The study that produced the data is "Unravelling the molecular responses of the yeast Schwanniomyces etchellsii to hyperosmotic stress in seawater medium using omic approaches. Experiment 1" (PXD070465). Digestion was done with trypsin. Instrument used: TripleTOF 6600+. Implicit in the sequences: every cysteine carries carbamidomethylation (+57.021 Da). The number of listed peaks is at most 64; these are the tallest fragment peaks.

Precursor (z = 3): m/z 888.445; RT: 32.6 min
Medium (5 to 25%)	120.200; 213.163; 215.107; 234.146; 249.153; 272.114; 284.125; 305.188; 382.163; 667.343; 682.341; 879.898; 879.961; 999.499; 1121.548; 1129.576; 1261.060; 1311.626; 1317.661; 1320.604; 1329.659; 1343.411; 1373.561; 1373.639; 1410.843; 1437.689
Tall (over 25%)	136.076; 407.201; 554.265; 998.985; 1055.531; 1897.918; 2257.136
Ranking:
* TAYAFLVGSEALYRDDLSASDLASK [0.90]
Mods: none; Explained intensity: 62%; Order not shown by the fragments: T1-A4, G8-R14, D15-A23, S24-K25
Ion assignments: Imm-Y = 136.076; y2 = 234.146; b4 = 407.201; b5 = 554.265; b6 = 667.343; y19^2+ = 998.985; y20^2+ = 1055.531; y11 = 1121.548; y18 = 1897.918; y21 = 2257.136